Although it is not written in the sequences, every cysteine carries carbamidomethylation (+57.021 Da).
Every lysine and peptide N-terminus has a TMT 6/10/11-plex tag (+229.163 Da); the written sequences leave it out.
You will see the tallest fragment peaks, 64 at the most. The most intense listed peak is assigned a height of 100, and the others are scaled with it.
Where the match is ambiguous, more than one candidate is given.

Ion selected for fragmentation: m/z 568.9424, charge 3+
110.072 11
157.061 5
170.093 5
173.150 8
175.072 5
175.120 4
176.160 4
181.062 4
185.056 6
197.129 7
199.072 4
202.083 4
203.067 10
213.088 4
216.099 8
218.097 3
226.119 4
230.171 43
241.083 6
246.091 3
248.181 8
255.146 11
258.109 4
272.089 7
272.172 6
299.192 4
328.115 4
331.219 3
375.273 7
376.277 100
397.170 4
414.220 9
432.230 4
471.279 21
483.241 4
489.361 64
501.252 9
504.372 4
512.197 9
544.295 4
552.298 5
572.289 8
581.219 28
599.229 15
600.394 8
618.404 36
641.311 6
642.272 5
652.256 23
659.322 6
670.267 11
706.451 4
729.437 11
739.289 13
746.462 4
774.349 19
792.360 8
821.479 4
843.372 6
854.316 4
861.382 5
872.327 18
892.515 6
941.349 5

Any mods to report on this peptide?
Reportable modification: yes; phosphorylation on S1.

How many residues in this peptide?
Peptide length = 11 residues.

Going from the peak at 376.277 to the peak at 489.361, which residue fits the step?
The residue matching the gap of 113.084 is leucine or isoleucine (L/I), residue mass 113.084.

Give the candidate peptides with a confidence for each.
{"S[Phospho]DSASDSQEIK": "secure"}

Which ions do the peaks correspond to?
| m/z | ion |
|---|---|
| 376.28 | y1 |
| 489.36 | y2 |
| 230.17 | cleaved tag |
| 618.40 | y3 |
| 581.22 | b3-H2O |
| 652.26 | b4-H2O |
| 774.35 | b6-H3PO4 |
| 872.33 | b6 |
| 599.23 | b3 |
| 739.29 | b5-H2O |
| 670.27 | b4 |
| 729.44 | y4-NH3 |
| 203.07 | int DS |
| 414.22 | b2-H3PO4 |
| 501.25 | b3-H3PO4 |
| 512.20 | b2 |
| 600.39 | y3-H2O |
| 572.29 | b4-H3PO4 |
| 216.10 | int SQ |
| 185.06 | int DS-H2O |
| 659.32 | b5-H3PO4 |
| 941.35 | b7-H2O |
| 175.07 | int DS-CO |
| 642.27 | a4 |
| 861.38 | b7-H3PO4 |
| 854.32 | b6-H2O |
| 397.17 | b1 |
| 746.46 | y4 |
| 258.11 | int QE |

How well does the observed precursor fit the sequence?
Calc. m/z 568.9413, error +1.9 ppm.